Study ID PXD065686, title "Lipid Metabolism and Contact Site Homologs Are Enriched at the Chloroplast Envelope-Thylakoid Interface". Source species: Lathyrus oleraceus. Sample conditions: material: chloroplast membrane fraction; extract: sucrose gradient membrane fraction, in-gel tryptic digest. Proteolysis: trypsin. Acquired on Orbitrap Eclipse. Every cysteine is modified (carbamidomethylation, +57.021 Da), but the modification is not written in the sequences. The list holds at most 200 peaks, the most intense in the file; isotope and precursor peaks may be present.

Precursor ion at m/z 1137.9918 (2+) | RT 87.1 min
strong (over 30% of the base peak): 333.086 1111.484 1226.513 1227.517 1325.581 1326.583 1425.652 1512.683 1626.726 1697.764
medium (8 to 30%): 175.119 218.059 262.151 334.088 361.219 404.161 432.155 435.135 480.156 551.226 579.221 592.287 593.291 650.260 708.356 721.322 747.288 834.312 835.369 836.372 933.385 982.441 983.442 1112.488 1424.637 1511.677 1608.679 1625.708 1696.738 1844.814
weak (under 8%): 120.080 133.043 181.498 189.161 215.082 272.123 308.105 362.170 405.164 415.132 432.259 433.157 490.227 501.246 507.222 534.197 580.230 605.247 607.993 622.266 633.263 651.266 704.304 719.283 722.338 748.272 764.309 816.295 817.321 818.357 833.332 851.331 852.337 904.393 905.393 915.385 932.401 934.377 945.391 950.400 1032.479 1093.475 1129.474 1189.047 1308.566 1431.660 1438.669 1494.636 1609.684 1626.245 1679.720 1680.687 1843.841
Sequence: CGDVFANSVVDEFNECAVSR - 99%
Modified residues: only the fixed ones | Calculated monoisotopic mass: 2273.9681 Da | Precursor error: +0.4 ppm | Share of listed intensity explained: 80% | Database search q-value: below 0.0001 | Source protein: Violaxanthin de-epoxidase (KIW84_030223, A0A9D4XP18) | Residues: 173-192 | Species: Pisum sativum
Fragment ions:
- 120.080: imm(F)
- 133.043: a1
- 175.119: y1
- 218.059: b2
- 262.151: y2
- 272.123: int(GDV)
- 333.086: b3
- 334.088: b3 iso1
- 361.219: y3
- 362.170: int(DVF)
- 404.161: a4
- 405.164: a4 iso1
- 432.155: b4
- 432.259: y4
- 433.157: b4 iso1
- 551.226: a5
- 579.221: b5
- 580.230: b5 iso1
- 592.287: y5
- 593.291: y5 iso1
- 605.247: y10-NH3++
- 622.266: a6
- 650.260: b6
- 651.266: b6 iso1
- 704.304: y6-NH3
- 721.322: y6
- 747.288: b7-NH3
- 764.309: b7
- 818.357: y7-NH3
- 833.332: b8-H2O
- 834.312: b8-NH3
- 835.369: y7
- 836.372: y7 iso1
- 851.331: b8
- 852.337: b8 iso1
- 932.401: b9-H2O
- 933.385: b9-NH3
- 950.400: b9
- 982.441: y8
- 983.442: y8 iso1
- 1093.475: y9-H2O
- 1111.484: y9
- 1112.488: y9 iso1
- 1129.474: prec-NH3++
- 1226.513: y10
- 1227.517: y10 iso1
- 1308.566: y11-NH3
- 1325.581: y11
- 1326.583: y11 iso1
- 1424.637: y12
- 1425.652: y12 iso1
- 1494.636: y13-NH3
- 1511.677: y13
- 1512.683: y13 iso1
- 1608.679: y14-NH3
- 1609.684: y14-NH3 iso1
- 1625.708: y14
- 1679.720: y15-NH3
- 1696.738: y15
- 1843.841: y16